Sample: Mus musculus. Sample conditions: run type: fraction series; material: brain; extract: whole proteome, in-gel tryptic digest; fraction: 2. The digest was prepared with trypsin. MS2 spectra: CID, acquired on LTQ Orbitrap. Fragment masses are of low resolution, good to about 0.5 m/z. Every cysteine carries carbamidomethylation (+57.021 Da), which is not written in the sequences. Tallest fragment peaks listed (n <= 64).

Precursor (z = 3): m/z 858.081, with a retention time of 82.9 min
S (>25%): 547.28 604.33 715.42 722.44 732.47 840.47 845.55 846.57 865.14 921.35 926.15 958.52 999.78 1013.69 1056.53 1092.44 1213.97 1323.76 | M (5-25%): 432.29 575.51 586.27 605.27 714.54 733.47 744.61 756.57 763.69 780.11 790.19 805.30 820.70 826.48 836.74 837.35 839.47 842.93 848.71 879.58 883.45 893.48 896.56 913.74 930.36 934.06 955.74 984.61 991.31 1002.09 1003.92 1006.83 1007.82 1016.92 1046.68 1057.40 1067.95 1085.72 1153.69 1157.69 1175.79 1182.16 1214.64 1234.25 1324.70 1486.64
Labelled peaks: 432.29 = y(4); 547.28 = y(5); 604.33 = y(6); 732.47 = y(7); 845.55 = y(8); 958.52 = y(9); 926.15 = y(17)²⁺; 999.78 = y(18)²⁺; 575.51 = b(5); 722.44 = b(6); 896.56 = b(8); 1056.53 = b(9); 1153.69 = b(10); 1323.76 = b(12); 1486.64 = b(13); 921.35 = b(16)²⁺; 1013.69 = b(18)²⁺; 1213.97 = b(22)²⁺; 715.42 = y(7)-NH3; 605.27 = y(6) iso1; 733.47 = y(7) iso1; 846.57 = y(8) iso1; 1057.40 = b(9) iso1; 1324.70 = b(12) iso1
Putative peptide: CMVALFSSCPVAYQILQGN(+0.98)GDLK, fairly high, 95%
Explained intensity: 52%
Cleavages seen: 14 of 22
From protein: Ubiquitin carboxyl-terminal hydrolase 9X (Usp9x, P70398)
Residues: 2390-2412
Precursor neutral mass: 2571.221 Da